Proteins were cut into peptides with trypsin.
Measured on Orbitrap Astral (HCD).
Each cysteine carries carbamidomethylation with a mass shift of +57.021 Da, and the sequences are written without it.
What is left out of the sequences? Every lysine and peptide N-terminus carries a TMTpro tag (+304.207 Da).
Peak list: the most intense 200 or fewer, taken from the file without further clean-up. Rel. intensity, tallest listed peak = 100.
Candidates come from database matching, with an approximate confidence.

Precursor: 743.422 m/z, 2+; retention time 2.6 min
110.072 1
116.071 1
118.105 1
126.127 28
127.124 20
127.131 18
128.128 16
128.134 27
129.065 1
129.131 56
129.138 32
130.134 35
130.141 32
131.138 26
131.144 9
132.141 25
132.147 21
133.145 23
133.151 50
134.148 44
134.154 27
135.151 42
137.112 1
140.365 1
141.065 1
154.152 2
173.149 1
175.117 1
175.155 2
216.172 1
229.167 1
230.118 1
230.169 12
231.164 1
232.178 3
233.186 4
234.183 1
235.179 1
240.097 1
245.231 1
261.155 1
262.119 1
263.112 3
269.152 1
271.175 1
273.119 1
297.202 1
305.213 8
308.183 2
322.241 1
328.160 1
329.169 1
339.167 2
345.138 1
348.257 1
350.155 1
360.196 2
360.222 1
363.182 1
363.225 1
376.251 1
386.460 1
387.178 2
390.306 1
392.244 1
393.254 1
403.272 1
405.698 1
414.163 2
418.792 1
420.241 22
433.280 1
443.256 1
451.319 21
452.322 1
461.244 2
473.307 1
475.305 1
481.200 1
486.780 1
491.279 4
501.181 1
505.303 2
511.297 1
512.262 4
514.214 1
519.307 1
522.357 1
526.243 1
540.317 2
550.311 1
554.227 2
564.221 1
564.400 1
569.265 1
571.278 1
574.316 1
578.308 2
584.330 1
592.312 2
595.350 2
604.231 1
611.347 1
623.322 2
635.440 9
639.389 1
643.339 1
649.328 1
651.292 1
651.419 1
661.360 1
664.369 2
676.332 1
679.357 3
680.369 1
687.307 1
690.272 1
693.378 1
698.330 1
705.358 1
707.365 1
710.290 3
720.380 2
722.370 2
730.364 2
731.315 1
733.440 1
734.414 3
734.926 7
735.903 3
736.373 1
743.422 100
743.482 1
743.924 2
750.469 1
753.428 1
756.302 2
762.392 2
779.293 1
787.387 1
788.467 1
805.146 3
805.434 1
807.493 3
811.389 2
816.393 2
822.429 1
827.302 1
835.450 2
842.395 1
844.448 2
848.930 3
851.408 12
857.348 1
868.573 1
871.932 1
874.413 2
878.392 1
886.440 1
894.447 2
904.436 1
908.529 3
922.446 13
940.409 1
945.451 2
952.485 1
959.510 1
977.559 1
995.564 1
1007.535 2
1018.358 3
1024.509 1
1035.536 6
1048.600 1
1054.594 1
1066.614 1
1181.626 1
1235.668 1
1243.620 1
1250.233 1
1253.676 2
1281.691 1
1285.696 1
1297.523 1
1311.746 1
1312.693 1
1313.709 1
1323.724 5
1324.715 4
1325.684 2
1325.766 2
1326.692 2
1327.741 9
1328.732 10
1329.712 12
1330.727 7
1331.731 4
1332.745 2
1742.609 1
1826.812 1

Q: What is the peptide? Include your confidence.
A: DASTGDAIK, 99%

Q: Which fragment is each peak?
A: y1 at 451.319, y2 at 564.400, y3 at 635.440, y4 at 750.469, y5 at 807.493, y6 at 908.529, y7 at 995.564, y8 at 1066.614, b1 at 420.241, b2 at 491.279, b3 at 578.308, b4 at 679.357, b5 at 736.373, b6 at 851.408, b7 at 922.446, b8 at 1035.536, y4-NH3 at 733.440, y7-H2O at 977.559, y8-H2O at 1048.600, b4-H2O at 661.360, b7-H2O at 904.436, a1 at 392.244, a3 at 550.311, a7 at 894.447, a8 at 1007.535, parent-H2O^2 at 734.414, parent^2 at 743.422, TGDA internal at 345.138, whole tag at 305.213, reporter ion at 126.127, reporter ion at 127.124, reporter ion at 127.131, reporter ion at 128.128, reporter ion at 128.134, reporter ion at 129.131, reporter ion at 129.138, reporter ion at 130.134, reporter ion at 130.141, reporter ion at 131.138, reporter ion at 131.144, reporter ion at 132.141, reporter ion at 132.147, reporter ion at 133.145, reporter ion at 133.151, reporter ion at 134.148, reporter ion at 134.154, reporter ion at 135.151, y1+i at 452.322, parent^2+i at 743.924